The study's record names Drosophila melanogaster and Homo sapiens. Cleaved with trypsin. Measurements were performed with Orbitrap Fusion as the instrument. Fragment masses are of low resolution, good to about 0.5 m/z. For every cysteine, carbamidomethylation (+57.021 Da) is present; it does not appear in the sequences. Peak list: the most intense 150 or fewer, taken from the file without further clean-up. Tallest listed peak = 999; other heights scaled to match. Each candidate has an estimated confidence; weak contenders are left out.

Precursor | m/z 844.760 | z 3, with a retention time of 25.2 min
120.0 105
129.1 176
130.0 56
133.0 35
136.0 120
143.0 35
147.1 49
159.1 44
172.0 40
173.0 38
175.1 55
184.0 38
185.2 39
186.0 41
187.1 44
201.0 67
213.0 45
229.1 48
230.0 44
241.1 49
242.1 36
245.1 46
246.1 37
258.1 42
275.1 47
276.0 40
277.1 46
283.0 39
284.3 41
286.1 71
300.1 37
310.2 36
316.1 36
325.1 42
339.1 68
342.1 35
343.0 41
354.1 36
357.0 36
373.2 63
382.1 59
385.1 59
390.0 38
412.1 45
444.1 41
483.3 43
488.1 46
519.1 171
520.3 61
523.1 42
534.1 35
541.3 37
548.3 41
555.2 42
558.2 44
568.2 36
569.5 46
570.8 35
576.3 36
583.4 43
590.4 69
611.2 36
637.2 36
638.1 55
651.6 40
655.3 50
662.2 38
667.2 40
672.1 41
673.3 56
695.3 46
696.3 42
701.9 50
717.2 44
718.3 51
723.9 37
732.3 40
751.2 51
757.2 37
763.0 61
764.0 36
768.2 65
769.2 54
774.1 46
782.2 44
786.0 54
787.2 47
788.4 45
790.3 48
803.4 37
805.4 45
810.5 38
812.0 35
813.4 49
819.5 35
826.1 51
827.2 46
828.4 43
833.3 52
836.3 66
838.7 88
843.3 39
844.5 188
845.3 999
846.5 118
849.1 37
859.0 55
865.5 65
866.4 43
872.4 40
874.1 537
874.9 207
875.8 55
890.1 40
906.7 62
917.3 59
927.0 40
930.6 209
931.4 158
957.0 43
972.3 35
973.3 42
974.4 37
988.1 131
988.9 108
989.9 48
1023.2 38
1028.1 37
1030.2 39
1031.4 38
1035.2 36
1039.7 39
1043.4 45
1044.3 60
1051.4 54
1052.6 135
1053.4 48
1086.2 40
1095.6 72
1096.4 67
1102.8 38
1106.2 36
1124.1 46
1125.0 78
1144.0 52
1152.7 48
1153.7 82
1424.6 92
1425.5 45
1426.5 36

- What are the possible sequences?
  GGGGGGSQDLPMRPVDFSNLAPFKK - 0.99

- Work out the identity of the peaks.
  147.1: y1 +K; 275.1: y2 +K; 519.1: y4 +PF; 590.4: y5 +A; 1051.4: y9; 874.1: y15^2; 930.6: y16^2 +L; 988.1: y17^2 +D; 701.9: y18^3 +Q; 1095.6: y19^2 +S; 1124.1: y20^2 +G; 1152.7: y21^2 +G; 172.0: b3 +GGG; 229.1: b4 +G; 286.1: b5 +G; 343.0: b6 +G; 558.2: b8 +SQ; 673.3: b9 +D; 129.1: y1-H2O; 325.1: b6-H2O; 412.1: b7-H2O; 655.3: b9-H2O; 768.2: b10-H2O; 838.7: precursor-H2O^3; 120.0: Imm-F; 520.3: y4 isotope

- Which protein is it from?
  ATP-dependent RNA helicase p62 (Rm62, P19109, Drosophila melanogaster), residues 220 to 244.

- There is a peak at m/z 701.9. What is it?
  That peak, m/z 701.9, is y18^3: the last 18 residues (QDLPMRPVDFSNLAPFKK), charge 3+.

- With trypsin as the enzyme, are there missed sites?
  missed=1; after K24.

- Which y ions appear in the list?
  y1, y2, y4, y5, y9, y15, y16, y17, y18, y19, y20 and y21.